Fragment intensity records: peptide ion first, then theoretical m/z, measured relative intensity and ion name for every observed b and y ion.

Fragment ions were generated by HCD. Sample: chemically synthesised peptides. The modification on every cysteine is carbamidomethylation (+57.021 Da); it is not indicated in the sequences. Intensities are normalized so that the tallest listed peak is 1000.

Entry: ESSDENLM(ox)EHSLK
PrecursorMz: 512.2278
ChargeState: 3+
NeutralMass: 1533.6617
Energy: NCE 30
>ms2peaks
147.113, 538 [y1]
217.082, 250 [b2]
242.648, 25 [y4²⁺]
260.197, 162 [y2]
307.169, 25 [y5²⁺]
347.229, 500 [y3]
380.687, 300 [y6²⁺]
437.229, 550 [y7²⁺]
484.288, 350 [y4]
494.250, 888 [y8²⁺]
558.771, 712 [y9²⁺]
613.330, 500 [y5]
616.285, 1000 [y10²⁺]
659.801, 788 [y11²⁺]
703.317, 175 [y12²⁺]
760.366, 750 [y6]
873.450, 312 [y7]
987.493, 175 [y8]
1116.535, 38 [y9]

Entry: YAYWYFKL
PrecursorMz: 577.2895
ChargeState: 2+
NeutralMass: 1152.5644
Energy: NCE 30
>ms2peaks
132.102, 80 [y1]
235.108, 1000 [b2]
260.197, 650 [y2]
398.171, 200 [b3]
407.265, 370 [y3]
460.239, 110 [y6²⁺]
570.329, 580 [y4]
584.250, 130 [b4]
756.408, 570 [y5]
919.471, 700 [y6]
990.508, 410 [y7]

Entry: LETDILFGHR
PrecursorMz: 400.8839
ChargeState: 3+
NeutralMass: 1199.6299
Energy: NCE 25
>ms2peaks
156.593, 10 [y2²⁺]
175.119, 120 [y1]
185.103, 20 [y3²⁺]
243.134, 260 [b2]
258.638, 110 [y4²⁺]
312.178, 70 [y2]
315.180, 60 [y5²⁺]
344.182, 20 [b3]
369.199, 550 [y3]
371.722, 110 [y6²⁺]
429.235, 70 [y7²⁺]
459.209, 190 [b4]
479.759, 350 [y8²⁺]
516.268, 1000 [y4]
544.280, 150 [y9²⁺]
572.293, 140 [b5]
629.352, 560 [y5]
685.377, 20 [b6]
742.436, 130 [y6]
857.463, 90 [y7]

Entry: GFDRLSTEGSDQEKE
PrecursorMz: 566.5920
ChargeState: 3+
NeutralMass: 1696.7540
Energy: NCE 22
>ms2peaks
148.060, 240 [y1]
205.097, 120 [b2]
276.155, 190 [y2]
368.161, 200 [y6²⁺]
389.198, 100 [b7²⁺]
396.672, 250 [y7²⁺]
405.198, 130 [y3]
453.719, 300 [b8²⁺]
461.193, 110 [y8²⁺]
476.225, 60 [b4]
482.230, 100 [b9²⁺]
511.717, 150 [y9²⁺]
533.257, 170 [y4]
583.260, 90 [b11²⁺]
589.309, 200 [b5]
647.289, 90 [b12²⁺]
648.284, 300 [y5]
676.341, 310 [b6]
711.810, 120 [b13²⁺]
735.316, 230 [y6]
747.339, 700 [y13²⁺]
777.389, 300 [b7]
792.337, 1000 [y7]
906.432, 250 [b8]
921.380, 220 [y8]
963.453, 100 [b9]
1022.427, 70 [y9]

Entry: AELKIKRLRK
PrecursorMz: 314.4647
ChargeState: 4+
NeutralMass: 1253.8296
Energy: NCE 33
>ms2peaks
147.113, 20 [y1]
201.087, 30 [b2]
286.703, 160 [y4²⁺]
303.214, 30 [y2]
314.563, 20 [y7³⁺]
350.751, 150 [y5²⁺]
352.257, 20 [y8³⁺]
407.293, 1000 [y6²⁺]
416.298, 40 [y3]
471.340, 560 [y7²⁺]
527.882, 80 [y8²⁺]
572.399, 30 [y4]

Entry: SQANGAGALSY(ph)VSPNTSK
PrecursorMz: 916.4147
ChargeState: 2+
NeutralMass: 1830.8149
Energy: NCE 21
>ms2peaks
147.113, 60 [y1]
216.098, 130 [b2]
234.145, 130 [y2]
287.135, 100 [b3]
401.178, 120 [b4]
529.237, 290 [b6]
546.288, 930 [y5]
586.258, 80 [b7]
633.320, 1000 [y6]
657.295, 250 [b8]
732.389, 300 [y7]
770.379, 350 [b9]
773.351, 280 [y15²⁺]
808.869, 700 [y16²⁺]
857.411, 90 [b10]
975.418, 400 [y8]
1062.450, 940 [y9]
1100.441, 90 [b11]
1175.534, 560 [y10]
1199.509, 440 [b12]
1246.572, 130 [y11]
1286.541, 470 [b13]
1303.593, 730 [y12]
1374.630, 110 [y13]
1431.652, 400 [y14]

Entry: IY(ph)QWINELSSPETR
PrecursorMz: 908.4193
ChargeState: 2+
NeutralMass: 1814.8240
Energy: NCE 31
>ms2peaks
175.119, 80 [y1]
276.167, 160 [y2]
357.121, 440 [b2]
405.209, 10 [y3]
485.180, 790 [b3]
502.262, 320 [y4]
589.294, 220 [y5]
671.259, 410 [b4]
676.326, 430 [y6]
784.343, 110 [b5]
789.410, 300 [y7]
898.386, 20 [b6]
918.453, 210 [y8]
1027.428, 70 [b7]
1032.496, 1000 [y9]
1145.580, 560 [y10]
1331.659, 380 [y11]
1459.718, 80 [y12]

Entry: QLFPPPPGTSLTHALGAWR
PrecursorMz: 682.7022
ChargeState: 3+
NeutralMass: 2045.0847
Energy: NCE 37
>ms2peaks
175.119, 120 [y1]
242.150, 200 [b2]
245.132, 50 [y4²⁺]
389.218, 130 [b3]
405.722, 40 [y7²⁺]
456.246, 70 [y8²⁺]
489.257, 100 [y4]
602.341, 120 [y5]
635.339, 90 [y12²⁺]
673.378, 200 [y6]
683.865, 360 [y13²⁺]
732.391, 1000 [y14²⁺]
780.918, 240 [y15²⁺]
810.437, 130 [y7]
829.444, 70 [y16²⁺]
911.485, 120 [y8]
1024.569, 50 [y9]
1111.601, 40 [y10]
1269.670, 70 [y12]
1366.723, 280 [y13]
1463.775, 190 [y14]
1560.828, 90 [y15]

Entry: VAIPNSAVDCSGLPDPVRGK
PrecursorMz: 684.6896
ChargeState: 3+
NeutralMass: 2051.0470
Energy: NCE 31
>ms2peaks
147.113, 20 [y1]
171.113, 420 [b2]
204.134, 10 [y2]
278.682, 110 [y5²⁺]
284.197, 90 [b3]
360.235, 20 [y3]
384.722, 270 [y7²⁺]
556.357, 790 [y5]
593.306, 20 [y11²⁺]
650.819, 20 [y12²⁺]
653.362, 20 [b7]
671.383, 70 [y6]
735.872, 40 [y14²⁺]
768.436, 670 [y7]
779.388, 150 [y15²⁺]
836.410, 120 [y16²⁺]
881.520, 20 [y8]
884.936, 1000 [y17²⁺]
938.542, 70 [y9]
941.478, 70 [y18²⁺]
976.997, 20 [y19²⁺]
1025.574, 40 [y10]
1171.541, 10 [b12]
1185.604, 100 [y11]
1300.631, 90 [y12]
1399.700, 30 [y13]

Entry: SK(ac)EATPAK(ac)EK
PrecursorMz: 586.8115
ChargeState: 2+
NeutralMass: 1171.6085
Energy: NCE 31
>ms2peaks
147.113, 20 [y1]
258.145, 810 [b2]
276.155, 40 [y2]
387.187, 350 [b3]
446.261, 130 [y3]
458.225, 80 [b4]
517.298, 40 [y4]
543.295, 60 [y9²⁺]
559.272, 40 [b5]
614.351, 860 [y5]
715.398, 340 [y6]
786.436, 590 [y7]
897.468, 260 [b8]
915.478, 1000 [y8]

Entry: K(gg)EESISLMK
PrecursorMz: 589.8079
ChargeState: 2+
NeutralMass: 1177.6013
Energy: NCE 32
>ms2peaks
147.113, 580 [y1]
278.153, 480 [y2]
372.188, 190 [b2]
391.237, 160 [y3]
394.693, 30 [b6²⁺]
478.269, 390 [y4]
501.230, 120 [b3]
588.262, 40 [b4]
591.353, 130 [y5]
678.385, 410 [y6]
701.346, 110 [b5]
788.378, 170 [b6]
807.428, 1000 [y7]
901.463, 140 [b7]
936.471, 640 [y8]
1032.503, 80 [b8]